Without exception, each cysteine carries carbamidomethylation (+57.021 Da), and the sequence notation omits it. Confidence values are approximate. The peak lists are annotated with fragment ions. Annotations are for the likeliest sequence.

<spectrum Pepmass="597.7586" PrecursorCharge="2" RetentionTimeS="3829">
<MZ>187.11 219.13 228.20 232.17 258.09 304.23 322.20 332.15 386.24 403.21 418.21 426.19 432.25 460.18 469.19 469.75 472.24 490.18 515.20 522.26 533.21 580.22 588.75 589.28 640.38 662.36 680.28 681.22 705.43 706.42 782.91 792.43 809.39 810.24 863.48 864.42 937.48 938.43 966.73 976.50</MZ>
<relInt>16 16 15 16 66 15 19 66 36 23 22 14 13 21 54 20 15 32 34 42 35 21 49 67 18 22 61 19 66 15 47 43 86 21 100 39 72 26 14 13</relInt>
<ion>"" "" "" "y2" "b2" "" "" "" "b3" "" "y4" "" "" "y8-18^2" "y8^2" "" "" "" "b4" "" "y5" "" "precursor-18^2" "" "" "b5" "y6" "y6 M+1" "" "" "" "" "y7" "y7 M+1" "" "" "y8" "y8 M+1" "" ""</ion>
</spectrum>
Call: AWQEFDDAGR (0.99)
PTMs: none
Formula: C52H71N15O18
Calculated mass: 1193.5102 Da
Precursor error: -6.3 ppm
Bonds covered: 6 of 9
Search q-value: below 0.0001
From protein: NADPH-dependent FMN reductase-like domain-containing protein (AB1Y20_013291, A0AB34IL34)
Stretches of unproven order: A1-W2, D7-A8, G9-R10

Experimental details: Species of origin: Prymnesium parvum. Conditions of this sample: strain: 12B1; material: lyophilized cell pellet; extract: tryptic peptides (urea/SDS lysate). For digestion, trypsin was used. Fragment spectra were generated by CID and measured on Orbitrap Fusion. Expect fragment mass errors of up to 0.5 m/z.